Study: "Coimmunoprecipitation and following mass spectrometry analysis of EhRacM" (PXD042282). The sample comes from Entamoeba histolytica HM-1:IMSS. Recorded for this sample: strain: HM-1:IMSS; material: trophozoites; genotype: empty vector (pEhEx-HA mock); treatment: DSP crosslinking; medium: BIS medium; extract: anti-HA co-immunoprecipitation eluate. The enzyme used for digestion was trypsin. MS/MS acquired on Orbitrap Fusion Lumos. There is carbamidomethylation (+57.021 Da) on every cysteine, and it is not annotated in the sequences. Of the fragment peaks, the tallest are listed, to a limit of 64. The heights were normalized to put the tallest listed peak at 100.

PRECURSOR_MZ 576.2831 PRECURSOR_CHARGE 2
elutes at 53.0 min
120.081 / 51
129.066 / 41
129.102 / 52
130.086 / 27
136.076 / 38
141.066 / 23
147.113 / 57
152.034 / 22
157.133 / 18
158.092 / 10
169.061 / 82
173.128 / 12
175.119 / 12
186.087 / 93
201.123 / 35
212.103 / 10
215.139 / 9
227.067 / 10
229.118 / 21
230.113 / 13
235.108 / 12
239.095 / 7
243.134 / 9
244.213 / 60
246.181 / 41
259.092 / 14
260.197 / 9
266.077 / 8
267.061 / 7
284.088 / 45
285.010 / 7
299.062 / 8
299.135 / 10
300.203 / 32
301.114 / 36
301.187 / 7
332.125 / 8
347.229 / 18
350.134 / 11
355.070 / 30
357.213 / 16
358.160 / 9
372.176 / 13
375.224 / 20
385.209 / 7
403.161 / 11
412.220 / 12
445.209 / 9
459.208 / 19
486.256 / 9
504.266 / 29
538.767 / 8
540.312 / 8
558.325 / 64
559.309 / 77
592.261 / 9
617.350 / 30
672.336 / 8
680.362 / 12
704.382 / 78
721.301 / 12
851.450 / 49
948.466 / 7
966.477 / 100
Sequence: GQDFSLEEVK (0.99)
Elemental formula: C50H78N12O19
Theoretical neutral mass: 1150.5506 Da
Intensity explained: 62%
Backbone bonds with an ion: 8 of 9
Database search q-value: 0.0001
Protein: Zn-dependent peptidase, putative (EHI_124430, C4LZH9)
Location: 521-530
Annotated peaks:
147.113,y1 +K
246.181,y2 +V
375.224,y3 +E
504.266,y4 +E
617.350,y5 +L
704.382,y6 +S
851.450,y7 +F
966.477,y8 +D
186.087,b2 +GQ
301.114,b3 +D
129.102,y1-H2O
130.086,y1-NH3
357.213,y3-H2O
486.256,y4-H2O
948.466,y8-H2O
538.767,y9-H2O^2+
169.061,b2-NH3
284.088,b3-NH3
158.092,a2
173.128,internal-SL-CO
201.123,internal-SL
215.139,internal-LE-CO
229.118,internal-EV
235.108,internal-FS
243.134,internal-LE
259.092,internal-EE
332.125,internal-DFS-H2O
350.134,internal-DFS
358.160,internal-EEV
372.176,internal-LEE
459.208,internal-SLEE
120.081,imm(F)